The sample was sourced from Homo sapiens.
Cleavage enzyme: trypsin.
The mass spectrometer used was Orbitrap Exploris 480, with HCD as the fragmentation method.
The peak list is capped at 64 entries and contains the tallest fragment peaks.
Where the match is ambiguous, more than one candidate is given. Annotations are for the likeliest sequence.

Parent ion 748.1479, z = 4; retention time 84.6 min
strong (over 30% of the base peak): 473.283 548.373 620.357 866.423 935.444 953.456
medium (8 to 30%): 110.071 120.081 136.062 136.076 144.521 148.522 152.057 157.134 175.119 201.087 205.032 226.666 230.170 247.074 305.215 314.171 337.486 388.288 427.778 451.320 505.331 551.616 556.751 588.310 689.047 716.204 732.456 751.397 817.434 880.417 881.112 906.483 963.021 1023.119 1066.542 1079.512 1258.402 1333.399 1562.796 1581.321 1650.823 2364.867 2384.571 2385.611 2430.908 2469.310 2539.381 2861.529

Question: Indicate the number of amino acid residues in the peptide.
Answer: Residues: 21.

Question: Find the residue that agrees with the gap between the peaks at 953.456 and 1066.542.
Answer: Observed difference: 113.086. Matching residue: leucine or isoleucine (L/I). Residue mass: 113.084.

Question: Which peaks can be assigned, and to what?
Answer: 175.12 (y1) | 473.28 (y4) | 588.31 (y5) | 880.42 (y7) | 1079.51 (y9) | 505.33 (b2) | 620.36 (b3) | 751.40 (b4) | 866.42 (b5) | 953.46 (b6) | 1066.54 (b7) | 935.44 (b6-H2O) | 201.09 (AE internal) | 247.07 (DM internal) | 314.17 (IAE internal) | 732.46 (AEVK[TMTpro] internal) | 136.08 (immonium Y) | 305.22 (cleaved tag)

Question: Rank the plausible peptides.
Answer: [TMTpro]-SLDMDSIIAEVK[TMTpro]AQYEDIANR
Assignment confidence: 99%

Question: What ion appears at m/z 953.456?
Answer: m/z 953.456 is due to b6, that is, the first 6 residues (SLDMDS), charge 1+.

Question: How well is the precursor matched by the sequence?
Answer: The calculated m/z equals 748.1504; accordingly, the error equals -3.3 ppm.